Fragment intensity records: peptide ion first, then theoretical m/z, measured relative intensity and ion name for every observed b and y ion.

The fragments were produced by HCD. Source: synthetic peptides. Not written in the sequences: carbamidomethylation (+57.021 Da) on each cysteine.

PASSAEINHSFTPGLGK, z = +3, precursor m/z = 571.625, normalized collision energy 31
147.113 20 y1
169.097 85 b2
204.134 39 y2
256.129 16 b3
317.218 8 y3
343.161 3 b4
374.240 3 y4
454.217 12 b9++
471.293 72 y5
472.253 7 y9++
497.733 9 b10++
529.275 12 y10++
543.241 16 b6
585.817 3 y11++
621.791 3 b12++
650.338 8 y12++
656.325 7 b7
685.857 16 y13++
698.828 2 b14++
719.409 18 y7
729.373 25 y14++
755.370 9 b15++
770.368 7 b8
772.889 100 y15++
806.441 57 y8
808.407 79 y16++
943.500 17 y9
1057.542 18 y10
1170.627 6 y11

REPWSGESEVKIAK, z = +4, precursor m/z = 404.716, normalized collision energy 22
147.113 7 y1
218.150 4 y2
279.702 4 y5++
285.145 18 b4++
286.151 21 b2
320.850 1 y9+++
328.661 2 b5++
331.234 2 y3
349.861 11 y10+++
383.204 22 b3
387.740 16 y7++
444.238 3 y12+++
459.329 5 y4
480.772 61 y9++
524.288 100 y10++
558.397 6 y5
569.283 17 b4
617.327 2 y11++
656.315 2 b5
687.440 5 y6
713.337 1 b6
774.472 15 y7
903.515 2 y8

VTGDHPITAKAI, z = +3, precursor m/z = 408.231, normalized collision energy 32
132.102 88 y1
201.123 40 b2
203.139 100 y2
331.234 46 y3
357.231 15 y7++
402.271 16 y4
425.761 22 y8++
446.730 15 b9++
483.274 16 y9++
503.319 34 y5
510.231 9 b5
511.785 22 y10++
562.309 38 y11++
607.283 1 b6
616.403 10 y6
713.456 56 y7
821.415 4 b8
850.515 2 y8
892.452 2 b9

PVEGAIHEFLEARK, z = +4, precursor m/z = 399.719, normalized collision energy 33
147.113 48 y1
187.629 30 y3++
197.128 36 b2
252.150 3 y4++
303.214 11 y2
308.692 7 y5++
326.171 14 b3
343.854 10 y8+++
352.690 41 b7++
374.251 86 y3
382.227 6 y6++
383.193 18 b4
417.211 72 b8++
424.235 4 y11+++
446.748 5 y7++
454.230 26 b5
490.745 19 b9++
500.272 2 y13+++
503.294 100 y4
515.277 75 y8++
547.287 3 b10++
567.314 14 b6
571.819 19 y9++
607.338 6 y10++
616.378 32 y5
635.849 38 y11++
700.370 30 y12++
763.446 37 y6
833.415 6 b8
892.489 40 y7
980.484 2 b9
1029.548 16 y8

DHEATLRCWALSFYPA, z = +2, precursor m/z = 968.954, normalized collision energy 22
187.108 47 y2
253.093 4 b2
350.171 18 y3
620.780 4 b10++
677.322 11 b11++
720.838 19 b12++
794.372 25 b13++
875.904 100 b14++
924.430 8 b15++
1169.516 4 b9
1240.553 3 b10
1353.637 9 b11
1440.669 4 b12
1587.737 8 b13
1750.801 11 b14

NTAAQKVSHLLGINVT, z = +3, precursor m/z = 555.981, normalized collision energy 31
110.071 2 imm. H
120.066 67 y1
216.098 36 b2
219.134 12 y2
287.135 10 b3
333.177 1 y3
358.172 10 b4
469.246 11 b9++
477.274 6 y9++
486.231 4 b5
503.282 5 y5
525.788 15 b10++
582.330 19 b11++
610.841 47 b12++
614.326 2 b6
667.383 34 b13++
713.394 4 b7
724.404 100 b14++
773.939 14 b15++
800.426 2 b8
937.485 4 b9
1050.569 5 b10
1163.653 5 b11
1220.675 1 b12

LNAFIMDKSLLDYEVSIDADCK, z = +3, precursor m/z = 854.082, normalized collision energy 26
147.113 6 y1
228.134 33 b2
299.171 17 b3
307.143 24 y2
422.170 13 y3
446.240 16 b4
608.234 35 y5
681.360 25 b12++
721.319 15 y6
808.351 100 y7
827.413 12 b14++
907.419 55 y8
1001.461 28 y17++
1020.518 14 b9
1036.462 23 y9
1058.003 18 y18++
1133.602 22 b10
1167.056 35 y20++
1199.525 30 y10
1314.552 25 y11
1361.713 21 b12

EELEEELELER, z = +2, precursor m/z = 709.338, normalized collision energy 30
175.119 24 y1
259.092 84 b2
304.162 13 y2
372.177 31 b3
417.246 34 y3
501.219 10 b4
546.288 47 y4
659.372 41 y5
788.415 65 y6
917.457 100 y7
1046.500 77 y8
1159.584 52 y9

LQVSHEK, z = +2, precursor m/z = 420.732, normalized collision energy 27
147.113 67 y1
276.155 11 y2
565.309 46 b5
694.352 100 b6

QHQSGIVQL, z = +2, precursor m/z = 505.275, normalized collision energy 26
132.102 15 y1
260.160 40 y2
266.125 6 b2
326.164 4 b6++
359.229 9 y3
375.698 19 b7++
439.728 15 b8++
538.237 10 b5
651.321 100 b6
750.389 86 b7
878.448 17 b8

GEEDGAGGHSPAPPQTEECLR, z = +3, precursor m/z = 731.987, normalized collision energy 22
175.119 1 y1
187.071 7 b2
316.114 3 b3
404.187 1 y6++
431.141 2 b4
448.234 1 y3
488.162 1 b5
497.697 1 b11++
516.743 3 y8++
533.215 6 b12++
559.199 3 b6
565.269 100 y9++
577.276 2 y4
581.742 17 b13++
600.788 1 y10++
630.268 3 b14++
649.314 2 y11++
692.830 1 y12++
694.297 6 b15++
706.319 3 y5
744.821 2 b16++
789.870 1 y14++
807.367 8 y6
809.342 2 b17++
810.301 1 b9
818.381 10 y15++
853.899 3 y16++
882.410 7 y17++
897.333 1 b10
935.425 3 y7
939.924 7 y18++
1004.445 6 y19++
1010.421 1 b20++
1032.478 14 y8
1065.423 31 b12
1129.531 4 y9
1162.476 1 b13
1297.620 1 y11

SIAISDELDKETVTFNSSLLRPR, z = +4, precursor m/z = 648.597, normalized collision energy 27
175.119 1 y1
201.123 19 b2
272.160 10 b3
385.245 1 b4
471.778 1 y8++
545.312 2 y9++
595.836 7 y10++
645.370 3 y11++
669.029 2 y17+++
695.894 2 y12++
707.371 3 y18+++
736.382 34 y19+++
760.415 4 y13++
774.073 18 b21+++
774.076 18 y20+++
797.755 100 y21+++
824.462 4 y14++
835.450 1 y22+++
881.976 4 y15++
938.518 1 y16++
1104.069 5 y19++